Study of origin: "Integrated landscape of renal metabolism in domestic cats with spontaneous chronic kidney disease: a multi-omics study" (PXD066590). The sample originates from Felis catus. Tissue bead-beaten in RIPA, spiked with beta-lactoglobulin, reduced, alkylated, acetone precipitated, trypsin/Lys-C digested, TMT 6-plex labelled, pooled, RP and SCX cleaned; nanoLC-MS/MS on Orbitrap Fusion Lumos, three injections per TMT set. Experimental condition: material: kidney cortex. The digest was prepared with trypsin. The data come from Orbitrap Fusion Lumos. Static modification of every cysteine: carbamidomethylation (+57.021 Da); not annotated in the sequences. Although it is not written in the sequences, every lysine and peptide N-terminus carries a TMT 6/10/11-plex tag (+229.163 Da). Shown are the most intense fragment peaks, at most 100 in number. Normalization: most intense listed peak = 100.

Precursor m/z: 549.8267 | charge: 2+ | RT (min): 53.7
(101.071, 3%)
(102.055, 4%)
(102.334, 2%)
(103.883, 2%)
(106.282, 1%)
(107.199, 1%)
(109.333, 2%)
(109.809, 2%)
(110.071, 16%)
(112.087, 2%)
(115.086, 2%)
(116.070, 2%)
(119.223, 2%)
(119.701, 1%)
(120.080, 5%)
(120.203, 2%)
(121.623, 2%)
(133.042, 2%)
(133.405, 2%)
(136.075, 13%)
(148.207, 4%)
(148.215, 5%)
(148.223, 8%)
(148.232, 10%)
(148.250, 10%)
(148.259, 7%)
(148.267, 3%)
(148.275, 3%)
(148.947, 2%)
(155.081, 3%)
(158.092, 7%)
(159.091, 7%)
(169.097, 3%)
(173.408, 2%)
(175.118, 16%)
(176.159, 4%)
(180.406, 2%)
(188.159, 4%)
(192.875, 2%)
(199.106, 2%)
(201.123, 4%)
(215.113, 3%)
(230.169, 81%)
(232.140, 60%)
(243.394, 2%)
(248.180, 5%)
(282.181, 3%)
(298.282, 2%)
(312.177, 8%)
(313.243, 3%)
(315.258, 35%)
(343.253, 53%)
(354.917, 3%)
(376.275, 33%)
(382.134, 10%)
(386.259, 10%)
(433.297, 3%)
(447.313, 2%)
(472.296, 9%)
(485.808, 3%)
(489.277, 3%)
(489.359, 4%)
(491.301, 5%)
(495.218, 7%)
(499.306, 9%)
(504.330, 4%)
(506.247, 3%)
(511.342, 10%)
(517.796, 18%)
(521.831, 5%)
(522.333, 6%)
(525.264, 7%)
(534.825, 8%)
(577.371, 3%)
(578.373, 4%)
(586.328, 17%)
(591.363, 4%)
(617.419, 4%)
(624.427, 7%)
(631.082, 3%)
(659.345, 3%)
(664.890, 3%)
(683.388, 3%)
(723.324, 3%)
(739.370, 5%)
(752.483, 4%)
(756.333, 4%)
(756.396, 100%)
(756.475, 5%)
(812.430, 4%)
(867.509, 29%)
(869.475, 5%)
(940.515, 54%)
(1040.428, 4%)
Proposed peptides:
- IPALQDGR (0.99)
Modified residues: only the fixed ones
Molecular formula: C45[13C]4H84N13[15N]O14
Calculated monoisotopic mass: 1097.6396 Da
Bonds covered: 7 of 7
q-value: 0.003
Protein match: Fatty acid synthase (FASN, A0ABI7YDG3)
Order taken from the database: none
Labelled peaks: {"y1": 175.118, "y2": 232.140, "y6": 659.345, "y7": 756.396, "b1": 343.253, "b3": 511.342, "b4": 624.427, "b5": 752.483, "b6": 867.509, "y1-NH3": 158.092, "y2-NH3": 215.113, "y7-NH3": 739.370, "a1": 315.258, "internal-PAL": 282.181, "internal-PALQD": 525.264, "immonium Q": 101.071, "immonium R-NH3": 112.087, "tag ion": 230.169}